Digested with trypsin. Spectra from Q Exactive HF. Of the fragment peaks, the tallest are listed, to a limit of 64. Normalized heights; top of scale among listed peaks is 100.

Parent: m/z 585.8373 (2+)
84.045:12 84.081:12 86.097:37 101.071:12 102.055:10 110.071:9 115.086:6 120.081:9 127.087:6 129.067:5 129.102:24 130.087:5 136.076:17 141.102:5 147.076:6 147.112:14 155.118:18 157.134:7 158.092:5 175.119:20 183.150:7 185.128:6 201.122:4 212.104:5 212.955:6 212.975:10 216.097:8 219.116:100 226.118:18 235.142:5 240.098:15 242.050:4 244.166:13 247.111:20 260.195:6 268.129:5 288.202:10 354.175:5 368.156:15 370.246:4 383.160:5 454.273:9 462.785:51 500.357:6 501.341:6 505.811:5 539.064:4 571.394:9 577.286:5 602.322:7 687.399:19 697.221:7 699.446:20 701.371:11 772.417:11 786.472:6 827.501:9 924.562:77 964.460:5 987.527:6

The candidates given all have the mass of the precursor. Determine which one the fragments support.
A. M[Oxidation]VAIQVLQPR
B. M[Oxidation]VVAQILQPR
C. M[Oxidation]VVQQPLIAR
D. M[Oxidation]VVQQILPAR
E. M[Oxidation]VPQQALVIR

E. How many b and y ions does each candidate match? 4 for A, 4 for B, 4 for C, 4 for D and 9 for E.

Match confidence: 0.99
Assignments:
| m/z | ion |
|---|---|
| 84.045 | imm(Q-17) |
| 86.097 | imm(L/I) |
| 101.071 | imm(Q) |
| 157.134 | internal AL-28 |
| 158.092 | y1-17 |
| 175.119 | y1 |
| 185.128 | internal AL |
| 219.116 | a2 |
| 226.118 | internal PQ |
| 247.111 | b2 |
| 288.202 | y2 |
| 354.175 | internal PQQ |
| 370.246 | y3-17 |
| 454.273 | y8-17^2 |
| 462.785 | y8^2 |
| 500.357 | y4 |
| 571.394 | y5 |
| 699.446 | y6 |
| 827.501 | y7 |
| 924.562 | y8 |